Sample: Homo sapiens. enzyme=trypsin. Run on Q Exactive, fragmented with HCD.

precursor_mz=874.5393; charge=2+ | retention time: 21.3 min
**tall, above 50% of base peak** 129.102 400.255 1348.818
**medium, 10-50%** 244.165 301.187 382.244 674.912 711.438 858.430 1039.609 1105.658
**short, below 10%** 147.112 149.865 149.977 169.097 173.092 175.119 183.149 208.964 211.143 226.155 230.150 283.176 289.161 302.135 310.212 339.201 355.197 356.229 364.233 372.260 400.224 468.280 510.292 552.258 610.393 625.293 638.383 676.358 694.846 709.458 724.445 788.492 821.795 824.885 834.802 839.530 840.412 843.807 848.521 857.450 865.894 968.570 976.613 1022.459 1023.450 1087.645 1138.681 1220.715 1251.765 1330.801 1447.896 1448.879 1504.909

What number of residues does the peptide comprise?
A total of 16 residues.

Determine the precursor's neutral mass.
In daltons, 1747.064, from (m/z − 1.00728) × 2.

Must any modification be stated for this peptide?
No.

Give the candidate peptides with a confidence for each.
ATKVPLVAEKPLKEPK [0.99]

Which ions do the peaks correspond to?
1348.818 = y12, 400.255 = b4, 129.102 = y1-H2O, 382.244 = b4-H2O, 301.187 = b3, 674.912 = y12++, 711.438 = y6, 244.165 = y2, 1039.609 = y9, 839.530 = y7, 372.260 = a4, 724.445 = y13++, 183.149 = int. PL-CO, 283.176 = b3-H2O, 638.383 = int. PLVAEK, 1504.909 = b14, 1138.681 = y10, 1447.896 = y13, 310.212 = int. VPL, 510.292 = int. PLVAE, 355.197 = y3-H2O, 468.280 = int. EKPL, 211.143 = int. PL, 230.150 = int. TK, 147.112 = y1, 1251.765 = y11, 968.570 = y8, 226.155 = y2-H2O, 788.492 = y14++, 610.393 = b6, 709.458 = b7, 1330.801 = y12-H2O, 173.092 = b2

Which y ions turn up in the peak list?
y1, y2, y6, y7, y8, y9, y10, y11, y12, y13 and y14.

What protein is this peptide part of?
Glycine--tRNA ligase (GARS1, P41250), residues 475 to 490.